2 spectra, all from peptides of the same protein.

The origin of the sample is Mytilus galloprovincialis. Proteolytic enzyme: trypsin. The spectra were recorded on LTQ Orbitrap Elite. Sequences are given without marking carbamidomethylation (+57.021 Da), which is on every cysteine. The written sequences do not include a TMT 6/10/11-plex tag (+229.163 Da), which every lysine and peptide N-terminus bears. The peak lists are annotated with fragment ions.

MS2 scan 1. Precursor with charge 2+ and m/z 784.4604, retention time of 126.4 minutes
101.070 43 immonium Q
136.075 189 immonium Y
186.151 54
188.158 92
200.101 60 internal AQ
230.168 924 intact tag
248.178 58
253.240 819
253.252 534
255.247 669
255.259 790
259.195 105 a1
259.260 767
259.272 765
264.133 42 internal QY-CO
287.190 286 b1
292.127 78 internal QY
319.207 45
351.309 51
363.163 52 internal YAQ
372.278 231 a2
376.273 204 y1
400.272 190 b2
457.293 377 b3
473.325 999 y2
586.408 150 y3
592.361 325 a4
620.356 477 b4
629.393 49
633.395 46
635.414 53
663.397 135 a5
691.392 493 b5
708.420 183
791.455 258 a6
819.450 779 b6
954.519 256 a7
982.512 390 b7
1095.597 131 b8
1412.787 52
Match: GLGYAQYLPK
Confidence: almost certain
Also possible: none found

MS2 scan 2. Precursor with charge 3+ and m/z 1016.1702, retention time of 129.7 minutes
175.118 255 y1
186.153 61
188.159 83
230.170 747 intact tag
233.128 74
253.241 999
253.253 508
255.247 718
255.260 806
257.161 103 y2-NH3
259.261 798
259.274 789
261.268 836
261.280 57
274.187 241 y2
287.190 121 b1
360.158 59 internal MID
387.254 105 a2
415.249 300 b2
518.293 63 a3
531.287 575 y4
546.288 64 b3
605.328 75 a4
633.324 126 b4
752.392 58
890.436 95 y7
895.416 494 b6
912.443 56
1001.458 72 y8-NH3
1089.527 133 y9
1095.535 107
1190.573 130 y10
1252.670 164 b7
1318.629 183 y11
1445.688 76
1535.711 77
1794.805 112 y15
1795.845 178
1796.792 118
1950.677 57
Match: GQMSFDKPYSEQTAQMIDQEVR
Confidence: almost certain
Also possible: none found

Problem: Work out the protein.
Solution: AFG3 family protein (MGAL_10B040840, A0A8B6DJM9).

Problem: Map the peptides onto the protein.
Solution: GLGYAQYLPK (582-591), GQMSFDKPYSEQTAQMIDQEVR (662-683).

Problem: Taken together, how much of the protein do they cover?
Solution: Of the 818 residues in the protein, the peptides cover 32, or 4%.